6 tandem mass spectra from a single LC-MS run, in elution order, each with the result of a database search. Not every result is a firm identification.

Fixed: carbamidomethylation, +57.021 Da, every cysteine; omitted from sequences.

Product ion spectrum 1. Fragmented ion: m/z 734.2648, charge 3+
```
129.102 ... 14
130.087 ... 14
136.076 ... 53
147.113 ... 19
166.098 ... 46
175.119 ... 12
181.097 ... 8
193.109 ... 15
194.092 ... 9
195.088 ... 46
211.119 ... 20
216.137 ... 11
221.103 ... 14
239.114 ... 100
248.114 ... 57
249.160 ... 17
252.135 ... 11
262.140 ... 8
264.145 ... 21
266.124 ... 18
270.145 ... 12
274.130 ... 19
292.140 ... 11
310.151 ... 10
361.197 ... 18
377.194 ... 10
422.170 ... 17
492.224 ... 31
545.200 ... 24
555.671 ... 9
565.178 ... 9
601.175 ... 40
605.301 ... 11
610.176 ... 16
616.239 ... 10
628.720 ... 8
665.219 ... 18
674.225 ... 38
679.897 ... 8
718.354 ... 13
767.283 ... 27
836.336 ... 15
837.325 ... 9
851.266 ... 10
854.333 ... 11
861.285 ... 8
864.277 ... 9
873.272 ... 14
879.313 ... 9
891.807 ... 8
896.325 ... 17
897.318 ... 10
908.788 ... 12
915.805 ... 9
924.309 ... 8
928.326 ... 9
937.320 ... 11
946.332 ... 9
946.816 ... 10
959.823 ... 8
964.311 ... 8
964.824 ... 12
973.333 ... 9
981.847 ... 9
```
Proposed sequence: none found

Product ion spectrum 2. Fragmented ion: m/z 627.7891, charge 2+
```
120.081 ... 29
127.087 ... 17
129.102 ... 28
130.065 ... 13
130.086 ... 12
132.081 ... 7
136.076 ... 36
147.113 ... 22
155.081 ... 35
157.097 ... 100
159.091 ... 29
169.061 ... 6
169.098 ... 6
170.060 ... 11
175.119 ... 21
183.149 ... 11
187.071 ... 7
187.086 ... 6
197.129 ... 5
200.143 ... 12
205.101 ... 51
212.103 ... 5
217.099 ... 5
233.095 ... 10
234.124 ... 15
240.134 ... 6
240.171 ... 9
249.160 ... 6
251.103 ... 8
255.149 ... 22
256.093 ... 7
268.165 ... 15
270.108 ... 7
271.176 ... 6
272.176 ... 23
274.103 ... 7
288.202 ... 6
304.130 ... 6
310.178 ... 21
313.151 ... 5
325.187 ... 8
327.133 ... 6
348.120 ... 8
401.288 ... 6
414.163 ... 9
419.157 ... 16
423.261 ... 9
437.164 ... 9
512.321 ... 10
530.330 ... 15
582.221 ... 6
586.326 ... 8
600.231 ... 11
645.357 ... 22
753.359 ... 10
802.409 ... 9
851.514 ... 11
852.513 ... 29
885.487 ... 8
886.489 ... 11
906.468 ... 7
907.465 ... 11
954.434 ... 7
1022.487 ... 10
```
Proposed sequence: TMDASYYIYK - confident, 99%
Peak identities:
147.113,y1
310.178,y2
423.261,y3
586.326,y4
907.465,y7
1022.487,y8
233.095,b2
348.120,b3
419.157,b4
129.102,y1-H2O
130.086,y1-NH3
205.101,a2
256.093,internal-DAS-H2O
274.103,internal-DAS
414.163,internal-SYY
136.076,imm Y

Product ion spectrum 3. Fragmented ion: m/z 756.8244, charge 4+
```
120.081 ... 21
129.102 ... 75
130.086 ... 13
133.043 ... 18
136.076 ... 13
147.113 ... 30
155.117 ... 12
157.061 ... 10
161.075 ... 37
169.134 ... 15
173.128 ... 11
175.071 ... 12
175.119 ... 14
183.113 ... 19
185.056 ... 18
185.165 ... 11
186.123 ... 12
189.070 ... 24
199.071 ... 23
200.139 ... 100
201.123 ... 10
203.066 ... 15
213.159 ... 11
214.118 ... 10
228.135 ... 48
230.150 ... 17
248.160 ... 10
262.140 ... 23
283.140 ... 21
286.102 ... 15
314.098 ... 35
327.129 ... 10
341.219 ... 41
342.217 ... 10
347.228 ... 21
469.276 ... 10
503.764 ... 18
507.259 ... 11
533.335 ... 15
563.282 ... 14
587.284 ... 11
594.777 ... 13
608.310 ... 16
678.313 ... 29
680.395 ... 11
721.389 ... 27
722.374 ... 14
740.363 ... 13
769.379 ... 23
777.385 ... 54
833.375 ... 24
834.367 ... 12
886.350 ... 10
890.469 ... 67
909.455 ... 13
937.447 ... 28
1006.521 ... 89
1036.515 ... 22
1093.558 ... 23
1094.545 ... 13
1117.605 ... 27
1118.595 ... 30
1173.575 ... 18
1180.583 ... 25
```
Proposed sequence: GMMCQDHSCKPGQ[Deamidated]VCEPSGGVLTCVTK - doubtful, 35% or GMMCQ[Deamidated]DHSCKPGQVCEPSGGVLTCVTK - doubtful, 35% or GMMCQDHSCKPGQVCEPSGGVLTCVTK as its M+1 isotope - doubtful, 10%
Peak identities, taking the likeliest candidate:
147.113,y1
248.160,y2
347.228,y3
507.259,y4
608.310,y5
721.389,y6
1118.595,y11
189.070,b2
129.102,y1-H2O
130.086,y1-NH3
230.150,y2-H2O
161.075,a2
133.043,imm C(cam)

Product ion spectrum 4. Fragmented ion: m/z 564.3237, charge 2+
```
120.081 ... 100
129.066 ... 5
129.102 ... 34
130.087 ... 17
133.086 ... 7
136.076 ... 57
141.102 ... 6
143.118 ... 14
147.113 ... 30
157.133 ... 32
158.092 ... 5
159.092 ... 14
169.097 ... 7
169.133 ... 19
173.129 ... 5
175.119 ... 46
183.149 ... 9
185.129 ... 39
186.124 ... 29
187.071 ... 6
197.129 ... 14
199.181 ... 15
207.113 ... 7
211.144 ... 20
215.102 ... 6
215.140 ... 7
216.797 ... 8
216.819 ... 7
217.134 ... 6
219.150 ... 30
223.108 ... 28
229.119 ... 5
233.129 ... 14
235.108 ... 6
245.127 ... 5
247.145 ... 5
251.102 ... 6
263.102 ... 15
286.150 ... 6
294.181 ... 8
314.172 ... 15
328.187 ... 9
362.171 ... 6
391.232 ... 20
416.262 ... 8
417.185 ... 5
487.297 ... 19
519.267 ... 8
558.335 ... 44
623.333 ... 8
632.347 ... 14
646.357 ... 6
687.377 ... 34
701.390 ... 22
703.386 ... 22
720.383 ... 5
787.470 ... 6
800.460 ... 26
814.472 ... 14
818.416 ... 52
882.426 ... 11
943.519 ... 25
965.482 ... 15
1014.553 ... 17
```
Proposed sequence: LAE[Methyl]LEAALQR - tentative, 55% or LAELE[Methyl]AALQR - doubtful, 35%
Peak identities, taking the likeliest candidate:
175.119,y1
416.262,y3
487.297,y4
558.335,y5
687.377,y6
800.460,y7
943.519,y8
1014.553,y9
185.129,b2
328.187,b3
158.092,y1-NH3
286.150,y2-NH3
623.333,b6-H2O
157.133,a2
314.172,internal-LEA

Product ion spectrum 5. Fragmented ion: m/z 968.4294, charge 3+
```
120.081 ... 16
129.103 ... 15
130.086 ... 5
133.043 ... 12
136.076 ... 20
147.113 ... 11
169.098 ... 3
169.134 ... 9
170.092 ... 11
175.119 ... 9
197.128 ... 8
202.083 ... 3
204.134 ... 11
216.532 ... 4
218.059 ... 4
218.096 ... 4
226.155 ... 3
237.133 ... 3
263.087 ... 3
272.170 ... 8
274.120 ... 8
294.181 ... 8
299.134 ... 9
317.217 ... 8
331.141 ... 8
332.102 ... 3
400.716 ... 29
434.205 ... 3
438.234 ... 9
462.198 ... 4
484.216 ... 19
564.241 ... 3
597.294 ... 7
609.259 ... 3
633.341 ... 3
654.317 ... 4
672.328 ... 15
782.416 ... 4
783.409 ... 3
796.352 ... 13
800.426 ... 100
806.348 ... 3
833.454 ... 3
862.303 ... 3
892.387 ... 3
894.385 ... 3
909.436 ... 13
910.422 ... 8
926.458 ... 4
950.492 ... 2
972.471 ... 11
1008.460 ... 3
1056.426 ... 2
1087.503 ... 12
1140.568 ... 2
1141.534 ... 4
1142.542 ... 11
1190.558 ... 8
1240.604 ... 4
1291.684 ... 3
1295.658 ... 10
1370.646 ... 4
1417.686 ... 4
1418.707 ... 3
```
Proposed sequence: VPSNYFNSVCGLCGNFN[Deamidated]GDPRDDLGK - fairly confident, 90%
Peak identities:
147.113,y1
204.134,y2
317.217,y3
800.426,y7
400.716,y7^2
972.471,y9
1087.503,y10
197.128,b2
129.103,y1-H2O
130.086,y1-NH3
782.416,y7-H2O
892.387,b8-NH3
169.134,a2
202.083,internal-SN
218.059,internal-CG
274.120,internal-LC
299.134,internal-PSN
331.141,internal-CGL
332.102,internal-CGN
462.198,internal-PSNY
484.216,internal-DPRD
654.317,internal-PRDDLG
120.081,imm F
133.043,imm C(cam)
136.076,imm Y

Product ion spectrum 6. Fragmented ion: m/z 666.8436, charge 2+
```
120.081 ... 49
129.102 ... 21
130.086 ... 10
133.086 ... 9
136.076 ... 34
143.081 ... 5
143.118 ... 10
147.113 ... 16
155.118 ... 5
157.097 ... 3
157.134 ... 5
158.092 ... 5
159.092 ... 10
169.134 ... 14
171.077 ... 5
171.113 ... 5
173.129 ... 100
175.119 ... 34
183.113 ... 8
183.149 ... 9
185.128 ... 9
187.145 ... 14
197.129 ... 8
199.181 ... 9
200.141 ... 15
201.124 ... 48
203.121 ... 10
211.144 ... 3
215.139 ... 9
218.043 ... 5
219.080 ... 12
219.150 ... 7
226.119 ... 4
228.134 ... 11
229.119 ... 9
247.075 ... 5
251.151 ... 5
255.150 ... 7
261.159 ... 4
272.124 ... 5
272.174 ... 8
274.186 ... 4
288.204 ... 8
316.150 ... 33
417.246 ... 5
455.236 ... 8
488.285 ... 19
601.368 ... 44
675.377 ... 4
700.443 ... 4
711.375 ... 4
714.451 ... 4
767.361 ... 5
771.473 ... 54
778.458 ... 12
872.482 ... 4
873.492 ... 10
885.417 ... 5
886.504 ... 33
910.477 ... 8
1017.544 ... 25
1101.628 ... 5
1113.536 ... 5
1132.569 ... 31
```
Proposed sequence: SLDMDGIIAE[Methyl]VR - fairly confident, 85%
Peak identities:
175.119,y1
274.186,y2
417.246,y3
488.285,y4
601.368,y5
714.451,y6
771.473,y7
886.504,y8
1017.544,y9
1132.569,y10
201.124,b2
316.150,b3
158.092,y1-NH3
183.113,b2-H2O
173.129,a2
143.118,internal-GI-CO
157.134,internal-IA-CO
171.113,internal-GI
185.128,internal-IA
219.080,internal-DM-CO
229.119,internal-LD
247.075,internal-DM

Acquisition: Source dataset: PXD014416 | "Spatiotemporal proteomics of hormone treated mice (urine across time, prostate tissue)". Species: Mus musculus. A mouse model of hormone-induced urinary dysfunction (bladder outlet obstruction) was studied by label-free proteomics. Urine was collected from the same mice before and after 2, 4 and 8 weeks of hormone pellet treatment, and prostate tissue from treated and untreated mice was collected after 8 weeks. The sample: material: prostate; treatment: untreated; time: 8 weeks. Enzymatic digestion was performed using trypsin. Setup: Q Exactive, HCD.